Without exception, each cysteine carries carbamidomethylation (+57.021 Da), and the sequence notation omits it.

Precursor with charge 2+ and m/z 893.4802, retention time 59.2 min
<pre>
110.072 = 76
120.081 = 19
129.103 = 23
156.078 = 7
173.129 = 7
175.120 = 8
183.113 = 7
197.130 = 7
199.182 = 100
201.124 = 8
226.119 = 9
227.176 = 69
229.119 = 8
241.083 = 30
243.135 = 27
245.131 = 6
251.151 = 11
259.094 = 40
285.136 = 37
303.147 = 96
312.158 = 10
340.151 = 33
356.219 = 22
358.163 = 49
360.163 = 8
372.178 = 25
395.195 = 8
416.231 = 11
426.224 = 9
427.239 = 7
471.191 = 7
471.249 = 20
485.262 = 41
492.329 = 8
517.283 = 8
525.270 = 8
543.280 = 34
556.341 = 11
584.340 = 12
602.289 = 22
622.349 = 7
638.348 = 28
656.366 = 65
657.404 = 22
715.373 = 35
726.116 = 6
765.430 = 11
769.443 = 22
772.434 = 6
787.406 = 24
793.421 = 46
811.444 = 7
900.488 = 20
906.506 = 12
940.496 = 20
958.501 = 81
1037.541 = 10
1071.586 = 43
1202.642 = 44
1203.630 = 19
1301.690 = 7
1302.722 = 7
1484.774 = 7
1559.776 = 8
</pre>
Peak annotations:
303.147 → y2
416.231 → y3
657.404 → y5
772.434 → y6
958.501 → y8
1071.586 → y9
1301.690 → y11
1559.776 → y13
227.176 → b2
356.219 → b3
485.262 → b4
715.373 → b6
285.136 → y2-H2O
940.496 → y8-H2O
199.182 → a2
201.124 → int EV-CO
229.119 → int EV
241.083 → int EE-H2O
243.135 → int IE
245.131 → int MI
251.151 → int IH
259.094 → int EE
340.151 → int EEV-H2O
358.163 → int EEV
360.163 → int EVM
372.178 → int IEE
471.249 → int IEEV
492.329 → int KLIH
110.072 → imm H
120.081 → imm F
Candidate sequences:
- LIEEVMIGEDKLIHF	99%
Modified residues: none; Precursor error: +4.2 ppm; Bonds covered: 9 of 14; Protein: T-complex protein 1 subunit beta (CCT2, P78371); Location: 348-362; Taxon: Homo sapiens; Neutral mass: 1784.946 Da; Order not fixed by the main ion series: V5-M6, G8-E9, K11-L12, H14-F15

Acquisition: Sample organism: Homo sapiens. Fragmented using HCD.